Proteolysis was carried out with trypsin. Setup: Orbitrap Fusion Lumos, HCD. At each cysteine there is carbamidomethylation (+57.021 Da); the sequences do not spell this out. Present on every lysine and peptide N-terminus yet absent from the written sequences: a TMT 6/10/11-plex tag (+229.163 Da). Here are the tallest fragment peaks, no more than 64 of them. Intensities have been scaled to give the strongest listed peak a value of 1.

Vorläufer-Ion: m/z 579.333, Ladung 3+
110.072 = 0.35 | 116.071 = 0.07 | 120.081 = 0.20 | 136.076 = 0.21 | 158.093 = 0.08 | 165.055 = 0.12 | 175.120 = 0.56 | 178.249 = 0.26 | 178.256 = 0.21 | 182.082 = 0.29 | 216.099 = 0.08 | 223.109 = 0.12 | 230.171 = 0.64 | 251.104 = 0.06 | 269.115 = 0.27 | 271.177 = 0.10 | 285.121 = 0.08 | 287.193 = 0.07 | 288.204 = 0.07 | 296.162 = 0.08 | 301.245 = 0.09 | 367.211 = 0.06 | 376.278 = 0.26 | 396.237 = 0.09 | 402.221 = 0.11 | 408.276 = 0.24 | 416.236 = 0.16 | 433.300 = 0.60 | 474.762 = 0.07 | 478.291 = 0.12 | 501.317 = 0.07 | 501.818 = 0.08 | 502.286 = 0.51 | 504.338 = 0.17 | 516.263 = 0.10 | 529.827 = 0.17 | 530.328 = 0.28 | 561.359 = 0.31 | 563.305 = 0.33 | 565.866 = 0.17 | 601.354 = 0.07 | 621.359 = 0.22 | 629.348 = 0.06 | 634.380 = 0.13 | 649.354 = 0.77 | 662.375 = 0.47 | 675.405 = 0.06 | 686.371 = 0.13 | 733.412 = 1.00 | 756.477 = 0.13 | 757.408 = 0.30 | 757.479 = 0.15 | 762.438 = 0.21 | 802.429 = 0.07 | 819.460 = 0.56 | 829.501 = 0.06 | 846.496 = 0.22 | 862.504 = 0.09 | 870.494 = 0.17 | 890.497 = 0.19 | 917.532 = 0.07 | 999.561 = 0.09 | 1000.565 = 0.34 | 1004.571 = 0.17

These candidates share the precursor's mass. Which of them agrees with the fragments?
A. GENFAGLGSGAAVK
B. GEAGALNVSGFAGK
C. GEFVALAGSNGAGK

C, sequence GEFVALAGSNGAGK.

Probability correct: 0.99
Fragment annotation: 733.412 (b5) | 230.171 (tag ion) | 433.300 (y2) | 819.460 (y7) | 662.375 (b4) | 563.305 (b3) | 561.359 (y4) | 376.278 (y1) | 846.496 (b6) | 762.438 (y6) | 120.081 (F immonium) | 890.497 (y8) | 504.338 (y3) | 416.236 (b2) | 634.380 (a4) | 216.099 (int. AGS) | 802.429 (y7-NH3) | 287.193 (b1) | 917.532 (b7) | 675.405 (y5)